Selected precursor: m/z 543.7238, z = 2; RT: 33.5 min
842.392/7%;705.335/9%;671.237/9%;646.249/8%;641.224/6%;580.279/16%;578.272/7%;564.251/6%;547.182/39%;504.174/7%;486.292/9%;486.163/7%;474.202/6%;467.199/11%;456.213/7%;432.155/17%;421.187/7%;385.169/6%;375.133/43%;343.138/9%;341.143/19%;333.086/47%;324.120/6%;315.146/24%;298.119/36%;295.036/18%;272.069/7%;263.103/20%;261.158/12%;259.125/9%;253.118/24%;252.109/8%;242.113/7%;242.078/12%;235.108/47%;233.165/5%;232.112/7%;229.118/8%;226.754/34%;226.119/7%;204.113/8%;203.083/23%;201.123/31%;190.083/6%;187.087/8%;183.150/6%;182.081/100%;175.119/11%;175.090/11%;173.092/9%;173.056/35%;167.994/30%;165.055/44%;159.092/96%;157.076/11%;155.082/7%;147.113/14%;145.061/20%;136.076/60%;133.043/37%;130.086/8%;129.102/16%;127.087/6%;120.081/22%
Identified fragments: y1 182.081, y2 253.118, b1 173.056, b2 333.086, b3 432.155, b4 547.182, b5 646.249, y2-18 235.108, a1 145.061, C[+57.0215]VD internal 375.133, C[+57.0215]VDV internal 474.202, imm. C(cam) 133.043, imm. Y 136.076
Suggested sequence: [+43.0058]-EC[+57.0215]VDVSTAY
Probability: 90%
Elemental formula: C44H67N11O19S; Monoisotopic mass: 1085.4335 Da; Mass error: -0.5 ppm; Cleavages seen: 7 of 8; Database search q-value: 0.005; Observed mass: 1085.433 Da

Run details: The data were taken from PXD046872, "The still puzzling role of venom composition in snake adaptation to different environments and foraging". Sample conditions: material: venom (pooled per species); extract: in-solution tryptic digest (FASP); setting: wild-caught, Amazon rainforest. Cleavage enzyme: trypsin. Data acquired on Orbitrap Exploris 480.